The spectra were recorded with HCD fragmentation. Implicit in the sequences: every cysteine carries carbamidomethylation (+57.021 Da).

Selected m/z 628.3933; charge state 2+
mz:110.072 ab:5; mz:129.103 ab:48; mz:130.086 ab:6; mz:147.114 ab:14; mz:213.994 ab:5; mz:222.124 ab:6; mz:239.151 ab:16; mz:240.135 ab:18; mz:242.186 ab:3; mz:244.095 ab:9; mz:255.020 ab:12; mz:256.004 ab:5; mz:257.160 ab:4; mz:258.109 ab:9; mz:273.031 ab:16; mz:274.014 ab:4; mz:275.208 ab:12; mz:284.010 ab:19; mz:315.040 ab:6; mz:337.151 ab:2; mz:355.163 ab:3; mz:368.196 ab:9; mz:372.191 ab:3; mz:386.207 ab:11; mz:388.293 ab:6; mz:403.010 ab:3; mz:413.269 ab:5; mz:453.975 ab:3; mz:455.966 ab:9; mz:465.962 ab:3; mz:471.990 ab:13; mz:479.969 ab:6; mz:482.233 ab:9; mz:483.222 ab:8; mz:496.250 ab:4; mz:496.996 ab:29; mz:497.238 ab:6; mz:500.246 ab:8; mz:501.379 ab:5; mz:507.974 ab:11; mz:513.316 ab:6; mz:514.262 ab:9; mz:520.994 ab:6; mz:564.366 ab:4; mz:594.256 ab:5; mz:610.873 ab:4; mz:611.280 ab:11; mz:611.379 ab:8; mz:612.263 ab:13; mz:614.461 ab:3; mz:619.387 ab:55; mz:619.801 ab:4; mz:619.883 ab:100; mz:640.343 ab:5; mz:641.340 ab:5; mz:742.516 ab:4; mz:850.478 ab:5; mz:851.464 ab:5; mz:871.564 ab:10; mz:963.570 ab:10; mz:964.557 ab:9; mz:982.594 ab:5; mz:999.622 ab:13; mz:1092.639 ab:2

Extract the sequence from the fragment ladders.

A precursor at m/z 628.3933 with charge 2+ means a neutral mass of 1254.772 Da.

y ions in order from the C-terminus, measured from water plus a proton (19.018):
y1 147.114: +128.096 = K
y2 275.208: +128.094 = K
y3 388.293: +113.085 = L/I
y4 501.379: +113.086 = L/I
y5 614.461: +113.082 = L/I
y6 742.516: +128.055 = Q
y7 871.564: +129.048 = E
y8 999.622: +128.058 = Q
Going from the last y ion to the whole peptide (MH+): 256.16 = perhaps K + Q (order unknown)

Stepping through the b ions from the N-terminus, beginning from a proton (1.007):
b2 257.160: +256.153 = perhaps K + Q (order unknown)
b4 514.262: +257.102 = perhaps A + W, or C(+57.02) + P, or E + Q (order unknown)

So far the sequence reads [256.153]QEQLLLKK, with masses in place of the unread parts. Leu and Ile weigh the same, so both are written L.

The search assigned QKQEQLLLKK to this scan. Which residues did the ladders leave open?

Gap 256.153 -> QK (256.154)
Calculated mass 1254.766 Da; observed 1254.772 Da.

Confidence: secure, 99%
Fragment matches: 619.883 (p-NH3^2+), 619.387 (p-H2O^2+), 129.103 (y1-H2O), 240.135 (b2-NH3), 239.151 (b2-H2O), 147.114 (y1), 999.622 (y8), 275.208 (y2), 386.207 (int KQE), 871.564 (y7), 963.570 (b8-H2O), 514.262 (b4), 368.196 (b3-NH3), 258.109 (int QE), 964.557 (b8-NH3), 497.238 (b4-NH3), 130.086 (y1-NH3), 388.293 (y3), 850.478 (b7-H2O), 982.594 (y8-NH3), 851.464 (b7-NH3), 501.379 (y4), 257.160 (b2), 496.250 (b4-H2O), 742.516 (y6), 564.366 (y9^2+), 614.461 (y5), 242.186 (int LK), 1092.639 (b9-NH3)